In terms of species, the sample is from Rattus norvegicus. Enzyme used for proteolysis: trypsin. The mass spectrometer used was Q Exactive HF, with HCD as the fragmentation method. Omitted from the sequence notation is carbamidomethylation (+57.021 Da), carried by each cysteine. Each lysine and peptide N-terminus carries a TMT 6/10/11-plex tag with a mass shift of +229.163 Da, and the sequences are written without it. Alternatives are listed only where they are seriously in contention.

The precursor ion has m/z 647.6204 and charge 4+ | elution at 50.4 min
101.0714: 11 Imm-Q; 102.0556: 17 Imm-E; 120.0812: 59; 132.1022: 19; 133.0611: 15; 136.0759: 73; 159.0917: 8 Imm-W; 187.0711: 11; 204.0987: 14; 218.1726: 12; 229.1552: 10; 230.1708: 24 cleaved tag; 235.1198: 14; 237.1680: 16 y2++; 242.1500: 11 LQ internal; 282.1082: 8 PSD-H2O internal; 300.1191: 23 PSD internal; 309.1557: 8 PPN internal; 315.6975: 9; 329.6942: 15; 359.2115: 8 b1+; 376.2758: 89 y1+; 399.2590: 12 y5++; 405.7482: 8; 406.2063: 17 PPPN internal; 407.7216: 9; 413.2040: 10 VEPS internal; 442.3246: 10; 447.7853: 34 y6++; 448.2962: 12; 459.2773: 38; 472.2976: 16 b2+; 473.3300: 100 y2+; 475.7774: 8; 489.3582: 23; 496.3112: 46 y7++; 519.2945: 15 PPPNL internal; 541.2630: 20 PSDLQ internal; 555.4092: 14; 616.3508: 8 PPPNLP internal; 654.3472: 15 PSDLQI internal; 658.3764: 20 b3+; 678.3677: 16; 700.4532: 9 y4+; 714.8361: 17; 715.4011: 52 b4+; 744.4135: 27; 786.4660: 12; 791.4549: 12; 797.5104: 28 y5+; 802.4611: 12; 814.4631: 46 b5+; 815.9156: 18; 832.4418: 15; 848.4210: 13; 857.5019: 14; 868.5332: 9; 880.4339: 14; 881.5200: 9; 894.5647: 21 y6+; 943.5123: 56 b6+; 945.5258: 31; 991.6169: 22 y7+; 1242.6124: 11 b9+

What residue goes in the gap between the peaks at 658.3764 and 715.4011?
The match is glycine (G): gap 57.0247, residue mass 57.0215.

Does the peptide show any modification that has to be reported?
Modifications to report: none.

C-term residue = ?
Lysine, written K.

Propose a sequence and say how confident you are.
EIWGVEPSDLQIPPPNLPK - near certain

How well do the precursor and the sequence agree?
m/z (calc) = 647.6189; error = +2.4 ppm.

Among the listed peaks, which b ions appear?
b1, b2, b3, b4, b5, b6 and b9.